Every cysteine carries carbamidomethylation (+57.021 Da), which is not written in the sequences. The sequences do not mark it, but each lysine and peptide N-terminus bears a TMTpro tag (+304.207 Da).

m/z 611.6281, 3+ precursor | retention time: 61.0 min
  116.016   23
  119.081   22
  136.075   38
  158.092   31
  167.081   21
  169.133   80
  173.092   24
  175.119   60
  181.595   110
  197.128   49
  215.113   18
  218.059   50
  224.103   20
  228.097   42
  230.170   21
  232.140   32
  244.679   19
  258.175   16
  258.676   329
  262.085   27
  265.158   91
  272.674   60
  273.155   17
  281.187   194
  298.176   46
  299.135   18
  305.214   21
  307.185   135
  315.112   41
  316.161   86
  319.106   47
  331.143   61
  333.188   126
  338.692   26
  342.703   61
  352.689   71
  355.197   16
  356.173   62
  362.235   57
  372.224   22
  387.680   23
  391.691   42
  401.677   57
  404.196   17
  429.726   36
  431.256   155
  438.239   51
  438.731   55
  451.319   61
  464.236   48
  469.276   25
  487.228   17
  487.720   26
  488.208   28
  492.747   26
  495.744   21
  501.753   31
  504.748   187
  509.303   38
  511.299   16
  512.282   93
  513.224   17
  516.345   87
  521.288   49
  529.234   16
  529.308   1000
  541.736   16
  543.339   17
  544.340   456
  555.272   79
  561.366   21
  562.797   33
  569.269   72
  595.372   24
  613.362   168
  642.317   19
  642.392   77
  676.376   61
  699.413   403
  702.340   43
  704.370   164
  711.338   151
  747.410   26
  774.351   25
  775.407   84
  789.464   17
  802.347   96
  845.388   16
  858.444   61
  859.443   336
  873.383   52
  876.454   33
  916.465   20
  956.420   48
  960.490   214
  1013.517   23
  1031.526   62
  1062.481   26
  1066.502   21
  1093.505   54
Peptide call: GS[Phospho]LCATCGLPVTGR (confident)
Modified residues: phosphorylation on S2
Molecular formula: C66[13C]7H127N20[15N]2O26PS2
Monoisotopic mass: 1831.8646 Da
Precursor mass error: -1.2 ppm
Share of listed intensity explained: 58%
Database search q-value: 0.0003
Source protein: Transforming growth factor beta-1-induced transcript 1 protein (Tgfb1i1, Q62219)
Location: 402-415
Fragment ions: {"y1+": 175.119, "y2+": 232.140, "y3+": 333.188, "y5+": 529.308, "y5++": 265.158, "y6+": 642.392, "y7+": 699.413, "y8+": 859.443, "y9+": 960.490, "y10+": 1031.526, "b1+": 362.235, "b2+": 529.234, "b3+": 642.317, "b4+": 802.347, "b5+": 873.383, "y1-NH3+": 158.092, "y2-NH3+": 215.113, "y3-NH3+": 316.161, "y5-H2O+": 511.299, "y5-NH3+": 512.282, "y10-H2O+": 1013.517, "b2-H3PO4+": 431.256, "b3-H3PO4+": 544.340, "b4-H3PO4+": 704.370, "b5-H3PO4+": 775.407, "b6-H3PO4+": 876.454, "b6-H2O+": 956.420, "b8-H3PO4+": 1093.505, "a4+": 774.351, "a5+": 845.388, "int(PV-CO)": 169.133, "int(AT)": 173.092, "int(PV)": 197.128, "int(CG)": 218.059, "int(TC)": 262.085, "int(PVT)": 298.176, "int(TCG)": 319.106, "int(CGL)": 331.143, "int(PVTG)": 355.197, "tag ion": 305.214}

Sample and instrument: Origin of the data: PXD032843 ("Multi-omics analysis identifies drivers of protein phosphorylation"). Species: Mus musculus. Experimental condition: strain: Collaborative Cross strains (mixed in multiplex); material: heart; treatment: fasted 6 hours; extract: Fe-NTA phosphopeptide enrichment; multiplexed samples: male and female mice of 58 Collaborative Cross strains plus pooled reference. Digestion enzyme: trypsin. The experiment used HCD for fragmentation.